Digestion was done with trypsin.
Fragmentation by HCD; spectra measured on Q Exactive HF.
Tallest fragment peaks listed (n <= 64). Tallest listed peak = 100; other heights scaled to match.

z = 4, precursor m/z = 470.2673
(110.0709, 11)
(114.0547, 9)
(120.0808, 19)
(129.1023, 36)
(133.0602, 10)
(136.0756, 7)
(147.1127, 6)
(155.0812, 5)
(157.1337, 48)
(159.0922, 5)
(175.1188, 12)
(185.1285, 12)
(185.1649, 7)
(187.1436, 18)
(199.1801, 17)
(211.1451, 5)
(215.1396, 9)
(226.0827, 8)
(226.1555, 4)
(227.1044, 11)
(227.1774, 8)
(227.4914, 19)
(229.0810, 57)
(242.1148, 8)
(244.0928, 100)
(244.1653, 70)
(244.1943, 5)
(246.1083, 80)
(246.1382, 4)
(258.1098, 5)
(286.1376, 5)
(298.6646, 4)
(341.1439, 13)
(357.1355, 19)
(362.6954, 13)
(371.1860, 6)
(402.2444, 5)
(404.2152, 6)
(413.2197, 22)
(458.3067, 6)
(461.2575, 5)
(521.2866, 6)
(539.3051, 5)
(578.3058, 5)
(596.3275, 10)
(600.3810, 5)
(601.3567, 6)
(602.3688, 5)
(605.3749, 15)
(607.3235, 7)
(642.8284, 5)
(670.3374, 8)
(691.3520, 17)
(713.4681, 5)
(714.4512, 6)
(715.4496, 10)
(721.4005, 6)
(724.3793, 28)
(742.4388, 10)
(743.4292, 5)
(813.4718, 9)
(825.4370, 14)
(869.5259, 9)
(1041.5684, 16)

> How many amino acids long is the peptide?
Residues: 17.

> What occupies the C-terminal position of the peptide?
The residue is arginine (R).

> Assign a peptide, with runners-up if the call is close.
AIALKPENPMAHFLLGR [secure]

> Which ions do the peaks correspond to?
110.0709: imm H; 120.0808: imm F; 157.1337: a_2; 175.1188: y_1; 185.1285: b_2; 341.1439: internal-PEN; 458.3067: y_4; 521.2866: y_9(2+); 578.3058: y_10(2+); 605.3749: y_5; 642.8284: y_11(2+); 691.3520: y_12(2+); 742.4388: y_6; 813.4718: y_7; 1041.5684: y_9